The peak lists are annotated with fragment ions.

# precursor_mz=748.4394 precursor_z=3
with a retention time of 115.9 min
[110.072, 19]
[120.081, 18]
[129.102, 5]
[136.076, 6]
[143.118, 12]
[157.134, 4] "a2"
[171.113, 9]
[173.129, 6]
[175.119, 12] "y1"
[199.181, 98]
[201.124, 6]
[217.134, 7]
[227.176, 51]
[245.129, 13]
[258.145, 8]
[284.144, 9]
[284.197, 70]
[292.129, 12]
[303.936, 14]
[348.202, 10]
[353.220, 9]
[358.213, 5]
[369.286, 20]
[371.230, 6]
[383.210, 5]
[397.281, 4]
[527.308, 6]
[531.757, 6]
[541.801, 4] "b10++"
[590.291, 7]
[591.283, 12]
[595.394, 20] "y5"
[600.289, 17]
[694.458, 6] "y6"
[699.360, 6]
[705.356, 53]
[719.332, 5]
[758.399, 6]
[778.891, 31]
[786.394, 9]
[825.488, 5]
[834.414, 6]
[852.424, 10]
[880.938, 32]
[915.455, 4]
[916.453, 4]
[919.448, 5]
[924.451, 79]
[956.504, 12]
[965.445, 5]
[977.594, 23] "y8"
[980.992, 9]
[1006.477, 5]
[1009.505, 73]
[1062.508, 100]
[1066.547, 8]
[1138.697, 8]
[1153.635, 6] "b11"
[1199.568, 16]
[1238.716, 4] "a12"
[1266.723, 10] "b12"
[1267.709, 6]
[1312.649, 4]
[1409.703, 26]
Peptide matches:
  AIGSQIRDQLALPWVPPLLR	0.90
Mods: none | Precursor error: +0.6 ppm | Backbone bonds with an ion: 6 of 19 | Protein: Coiled-coil domain-containing protein 22 (Ccdc22, Q9JIG7) | Location: 129-148 | Species: Mus musculus | Order not shown by the fragments: A1-L10, P13-W14, P16-L19
Probable co-eluting peptide: LLGLSGFFPLHPMMITNAER [z=3] - b2 227.18, b3 284.20, b4 397.28, y5 590.29, y7 834.41, y9 1062.51, y10 1199.57, y11 1312.65, y12 1409.70

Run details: Sample origin: Mus musculus. Sample details: genotype: wild type; health: healthy. Proteolysis: trypsin. The fragmentation method was HCD, and the measurements were made on Q Exactive HF-X.